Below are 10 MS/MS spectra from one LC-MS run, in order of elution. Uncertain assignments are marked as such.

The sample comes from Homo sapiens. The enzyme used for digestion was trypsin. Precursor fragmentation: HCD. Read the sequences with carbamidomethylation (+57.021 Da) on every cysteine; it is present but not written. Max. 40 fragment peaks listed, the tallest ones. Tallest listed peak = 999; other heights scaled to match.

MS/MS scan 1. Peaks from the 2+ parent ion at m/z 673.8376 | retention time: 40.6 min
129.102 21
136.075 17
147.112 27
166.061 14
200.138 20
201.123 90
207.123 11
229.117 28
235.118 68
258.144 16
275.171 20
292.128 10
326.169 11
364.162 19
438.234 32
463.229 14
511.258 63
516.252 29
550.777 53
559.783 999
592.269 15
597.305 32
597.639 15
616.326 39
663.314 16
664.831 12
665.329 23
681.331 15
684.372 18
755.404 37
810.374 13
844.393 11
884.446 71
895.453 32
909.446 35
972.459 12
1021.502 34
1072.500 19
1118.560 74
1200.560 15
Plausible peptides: {"N(deam)IPHEAFVYQK": "99%"}
Formula: C63H91N15O18 | Cleavages seen: 10 of 10 | Organism: Homo sapiens | Residues whose order the peaks leave open: none
Matched peaks: 147.112 [y1], 275.171 [y2], 438.234 [y3], 684.372 [y5], 755.404 [y6], 884.446 [y7], 1021.502 [y8], 511.258 [y8^2+], 1118.560 [y9], 559.783 [y9^2+], 616.326 [y10^2+], 229.117 [b2], 326.169 [b3], 463.229 [b4], 592.269 [b5], 663.314 [b6], 810.374 [b7], 909.446 [b8], 1072.500 [b9], 1200.560 [b10], 129.102 [y1-H2O], 258.144 [y2-NH3], 550.777 [y9-H2O^2+], 201.123 [a2], 664.831 [precursor-H2O^2+], 665.329 [precursor-NH3^2+], 207.123 [PH-CO internal], 235.118 [PH internal], 292.128 [YQ internal], 364.162 [PHE internal], 681.331 [PHEAFV internal], 136.075 [imm(Y)]

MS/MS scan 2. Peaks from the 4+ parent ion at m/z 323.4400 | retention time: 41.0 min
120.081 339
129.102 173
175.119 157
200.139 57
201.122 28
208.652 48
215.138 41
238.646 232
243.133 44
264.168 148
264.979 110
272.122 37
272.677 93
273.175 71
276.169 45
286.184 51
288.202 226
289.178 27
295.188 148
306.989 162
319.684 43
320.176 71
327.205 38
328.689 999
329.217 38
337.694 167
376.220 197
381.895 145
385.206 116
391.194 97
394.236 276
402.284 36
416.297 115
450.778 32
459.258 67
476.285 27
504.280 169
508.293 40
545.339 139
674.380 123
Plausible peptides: {"FKDLIEEKLR": "99%"}
Formula: C59H99N15O17 | Cleavages seen: 9 of 9 | Organism: Homo sapiens | Residues whose order the peaks leave open: none
Matched peaks: 175.119 [y1], 288.202 [y2], 416.297 [y3], 208.652 [y3^2+], 545.339 [y4], 273.175 [y4^2+], 674.380 [y5], 337.694 [y5^2+], 394.236 [y6^2+], 450.778 [y7^2+], 508.293 [y8^2+], 381.895 [y9^3+], 276.169 [b2], 391.194 [b3], 504.280 [b4], 200.139 [y3-NH3^2+], 264.168 [y4-H2O^2+], 328.689 [y5-H2O^2+], 476.285 [a4], 215.138 [IE-CO internal], 243.133 [IE internal], 120.081 [imm(F)]

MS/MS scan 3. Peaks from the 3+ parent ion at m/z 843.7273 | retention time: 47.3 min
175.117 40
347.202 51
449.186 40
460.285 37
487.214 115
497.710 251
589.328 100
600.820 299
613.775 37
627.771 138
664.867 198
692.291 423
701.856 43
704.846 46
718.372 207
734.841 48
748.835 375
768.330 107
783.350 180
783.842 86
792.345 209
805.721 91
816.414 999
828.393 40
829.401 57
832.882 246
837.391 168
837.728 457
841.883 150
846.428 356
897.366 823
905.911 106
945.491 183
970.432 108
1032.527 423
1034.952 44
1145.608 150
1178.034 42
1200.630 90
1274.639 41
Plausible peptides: {"DTEREHEPPYEISVQEEITAR via the M+1 peak": "90%"}
Formula: C107H166N30O41 | Cleavages seen: 13 of 20 | Organism: Homo sapiens | Residues whose order the peaks leave open: D1-H6, P9-Y10, T19-A20
Matched peaks: 175.117 [y1], 347.202 [y3], 460.285 [y4], 589.328 [y5], 718.372 [y6], 846.428 [y7], 945.491 [y8], 1032.527 [y9], 1145.608 [y10], 816.414 [y14^2+], 768.330 [b6], 897.366 [b7], 449.186 [b7^2+], 497.710 [b8^2+], 627.771 [b10^2+], 692.291 [b11^2+], 748.835 [b12^2+], 792.345 [b13^2+], 841.883 [b14^2+], 905.911 [b15^2+], 970.432 [b16^2+], 1034.952 [b17^2+], 829.401 [y7-NH3], 783.350 [b13-H2O^2+], 783.842 [b13-NH3^2+], 832.882 [b14-H2O^2+], 837.391 [precursor-H2O^3+], 837.728 [precursor-NH3^3+], 487.214 [EPPY internal]

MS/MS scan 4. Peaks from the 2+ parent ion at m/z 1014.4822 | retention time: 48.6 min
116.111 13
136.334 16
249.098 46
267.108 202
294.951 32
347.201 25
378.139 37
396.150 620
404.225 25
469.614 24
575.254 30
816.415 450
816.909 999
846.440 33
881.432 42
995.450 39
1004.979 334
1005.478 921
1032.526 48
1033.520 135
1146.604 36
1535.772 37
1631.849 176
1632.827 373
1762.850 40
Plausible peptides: {"EHEPPYEISVQ(deam)EEITAR": "90%"}
Formula: C88H134N22O33 | Cleavages seen: 6 of 16 | Organism: Homo sapiens | Residues whose order the peaks leave open: E1-H2, P5-E7, S9-I14, T15-R17
Matched peaks: 347.201 [y3], 1033.520 [y9], 1146.604 [y10], 1535.772 [y13], 1632.827 [y14], 816.909 [y14^2+], 881.432 [y15^2+], 267.108 [b2], 396.150 [b3], 995.450 [b8], 249.098 [b2-H2O], 378.139 [b3-H2O], 1005.478 [precursor-H2O^2+]

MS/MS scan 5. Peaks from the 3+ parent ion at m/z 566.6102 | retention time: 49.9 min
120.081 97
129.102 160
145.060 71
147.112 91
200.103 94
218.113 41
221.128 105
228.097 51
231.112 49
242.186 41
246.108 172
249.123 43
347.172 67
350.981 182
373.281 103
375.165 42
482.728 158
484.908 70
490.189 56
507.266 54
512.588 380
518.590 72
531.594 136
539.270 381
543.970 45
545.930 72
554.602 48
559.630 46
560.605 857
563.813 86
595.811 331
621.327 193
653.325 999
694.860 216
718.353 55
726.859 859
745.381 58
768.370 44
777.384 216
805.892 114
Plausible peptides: {"SGTFDLLEM(ox)DRLER": "99%"}
Formula: C71H116N20O26S | Cleavages seen: 7 of 13 | Organism: Homo sapiens | Residues whose order the peaks leave open: E8-R14
Matched peaks: 482.728 [y7^2+], 539.270 [y8^2+], 595.811 [y9^2+], 653.325 [y10^2+], 726.859 [y11^2+], 484.908 [y11^3+], 777.384 [y12^2+], 518.590 [y12^3+], 805.892 [y13^2+], 145.060 [b2], 246.108 [b3], 563.813 [y9-CH4SO^2+], 621.327 [y10-CH4SO^2+], 694.860 [y11-CH4SO^2+], 745.381 [y12-CH4SO^2+], 768.370 [y12-H2O^2+], 228.097 [b3-H2O], 375.165 [b4-H2O], 490.189 [b5-H2O], 218.113 [a3], 560.605 [precursor-H2O^3+], 221.128 [TF-CO internal], 231.112 [TF-H2O internal], 249.123 [TF internal], 120.081 [imm(F)]

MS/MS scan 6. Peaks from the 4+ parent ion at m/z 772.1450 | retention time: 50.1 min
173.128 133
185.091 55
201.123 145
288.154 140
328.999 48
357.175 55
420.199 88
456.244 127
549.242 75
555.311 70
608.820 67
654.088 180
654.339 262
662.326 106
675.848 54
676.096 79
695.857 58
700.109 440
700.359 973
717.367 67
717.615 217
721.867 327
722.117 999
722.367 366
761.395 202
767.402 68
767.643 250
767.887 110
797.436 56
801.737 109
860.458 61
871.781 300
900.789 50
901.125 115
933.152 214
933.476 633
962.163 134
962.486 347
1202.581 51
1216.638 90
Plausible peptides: {"SLSPSPLGSSAASTALERPSFLSQTGHGVSR via the M+1 peak": "60%", "something else": "40%"}
Matched peaks: 801.737 [y24^3+], 871.781 [y26^3+], 900.789 [y27^3+], 933.152 [y28^3+], 700.109 [y28^4+], 962.163 [y29^3+], 721.867 [y29^4+], 201.123 [b2], 288.154 [b3], 173.128 [a2], 767.402 [precursor-H2O^4+], 767.643 [precursor-NH3^4+], 700.359 [y28^4+ isotope], 722.117 [y29^4+ isotope], 722.367 [y29^4+ 2nd isotope], 767.887 [precursor-NH3^4+ isotope], 901.125 [y27^3+ isotope]

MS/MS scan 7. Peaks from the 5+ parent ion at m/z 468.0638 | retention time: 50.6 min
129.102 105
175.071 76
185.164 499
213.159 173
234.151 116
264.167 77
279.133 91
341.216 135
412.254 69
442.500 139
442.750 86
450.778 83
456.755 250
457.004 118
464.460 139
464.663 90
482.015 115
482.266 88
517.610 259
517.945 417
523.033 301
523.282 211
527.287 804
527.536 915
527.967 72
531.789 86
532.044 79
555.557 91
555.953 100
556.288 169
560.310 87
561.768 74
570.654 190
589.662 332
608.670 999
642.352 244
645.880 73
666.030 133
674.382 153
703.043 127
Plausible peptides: {"VIQATGGGAYKFKDLIEEKLR": "99%"}
Formula: C106H174N28O31 | Cleavages seen: 9 of 20 | Organism: Homo sapiens | Residues whose order the peaks leave open: V1-I2, G8-A9, Y10-D14, E17-R21
Matched peaks: 674.382 [y5], 450.778 [y7^2+], 527.967 [y12^3+], 570.654 [y14^3+], 589.662 [y15^3+], 608.670 [y16^3+], 642.352 [y17^3+], 666.030 [y18^3+], 213.159 [b2], 341.216 [b3], 412.254 [b4], 264.167 [y4-H2O^2+], 185.164 [a2], 464.460 [precursor-H2O^5+], 464.663 [precursor-NH3^5+]

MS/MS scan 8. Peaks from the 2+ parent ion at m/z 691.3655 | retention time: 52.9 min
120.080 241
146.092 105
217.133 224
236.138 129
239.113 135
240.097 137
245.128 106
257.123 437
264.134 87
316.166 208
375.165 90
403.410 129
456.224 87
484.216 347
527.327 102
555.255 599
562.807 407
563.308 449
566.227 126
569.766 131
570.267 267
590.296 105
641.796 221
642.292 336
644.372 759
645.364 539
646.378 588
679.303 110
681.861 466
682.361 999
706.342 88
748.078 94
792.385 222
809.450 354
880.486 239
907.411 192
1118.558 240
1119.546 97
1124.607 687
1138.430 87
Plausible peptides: {"QQPFAYGTLTVR via the M+1 peak": "90%"}
Formula: C63H97N17O18 | Cleavages seen: 3 of 11 | Organism: Homo sapiens | Residues whose order the peaks leave open: P3-F4, Y6-R12
Matched peaks: 809.450 [y7], 880.486 [y8], 1124.607 [y10], 562.807 [y10^2+], 257.123 [b2], 239.113 [b2-H2O], 240.097 [b2-NH3], 484.216 [b4-NH3], 555.255 [b5-NH3], 681.861 [precursor-H2O^2+], 217.133 [PF-CO internal], 245.128 [PF internal], 316.166 [PFA internal], 120.080 [imm(F)], 563.308 [y10^2+ isotope], 682.361 [precursor-H2O^2+ isotope]

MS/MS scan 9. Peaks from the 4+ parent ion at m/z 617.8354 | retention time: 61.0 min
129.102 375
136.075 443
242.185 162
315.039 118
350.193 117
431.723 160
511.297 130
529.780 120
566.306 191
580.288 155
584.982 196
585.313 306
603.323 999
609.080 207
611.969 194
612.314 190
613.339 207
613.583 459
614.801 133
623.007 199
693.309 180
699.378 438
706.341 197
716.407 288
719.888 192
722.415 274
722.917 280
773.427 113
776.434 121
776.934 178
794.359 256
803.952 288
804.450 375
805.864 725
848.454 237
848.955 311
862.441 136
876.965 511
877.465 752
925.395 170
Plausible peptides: {"RFAIDIGGSLTKLAYYSTVQHK": "90%"}
Formula: C113H178N30O32 | Cleavages seen: 10 of 21 | Organism: Homo sapiens | Residues whose order the peaks leave open: R1-D5, G8-S9, K12-A14, S17-T18, V19-K22
Matched peaks: 511.297 [y4], 699.378 [y6], 350.193 [y6^2+], 862.441 [y7], 431.723 [y7^2+], 719.888 [y12^2+], 776.434 [y13^2+], 848.454 [y15^2+], 876.965 [y16^2+], 584.982 [y16^3+], 603.323 [b5], 716.407 [b6], 773.427 [b7], 566.306 [b11^2+], 722.415 [b14^2+], 803.952 [b15^2+], 129.102 [y1-H2O], 585.313 [b5-H2O], 613.339 [precursor-H2O^4+], 613.583 [precursor-NH3^4+], 242.185 [KL internal], 136.075 [imm(Y)], 722.917 [b14^2+ isotope], 776.934 [y13^2+ isotope], 804.450 [b15^2+ isotope], 848.955 [y15^2+ isotope], 877.465 [y16^2+ isotope]

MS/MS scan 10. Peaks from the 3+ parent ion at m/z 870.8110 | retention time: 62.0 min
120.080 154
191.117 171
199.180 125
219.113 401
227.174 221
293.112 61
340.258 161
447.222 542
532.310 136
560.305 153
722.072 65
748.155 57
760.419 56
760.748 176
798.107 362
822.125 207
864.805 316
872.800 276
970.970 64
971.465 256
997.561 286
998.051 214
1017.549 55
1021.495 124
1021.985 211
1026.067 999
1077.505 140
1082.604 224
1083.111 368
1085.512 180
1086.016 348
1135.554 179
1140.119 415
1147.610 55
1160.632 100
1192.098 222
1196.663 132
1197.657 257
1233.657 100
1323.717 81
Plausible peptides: {"FAIDIGGSLTKLAYYSTVQHKVAK": "90%"}
Formula: C121H192N30O34 | Cleavages seen: 8 of 23 | Organism: Homo sapiens | Residues whose order the peaks leave open: F1-A2, G6-A13, S16-K21, V22-K24
Matched peaks: 997.561 [y9], 1160.632 [y10], 1323.717 [y11], 1026.067 [y19^2+], 1082.604 [y20^2+], 1140.119 [y21^2+], 760.419 [y21^3+], 1196.663 [y22^2+], 798.107 [y22^3+], 219.113 [b2], 447.222 [b4], 560.305 [b5], 1147.610 [b21^2+], 1017.549 [y19-NH3^2+], 191.117 [a2], 532.310 [a5], 864.805 [precursor-H2O^3+], 120.080 [imm(F)], 1083.111 [y20^2+ isotope]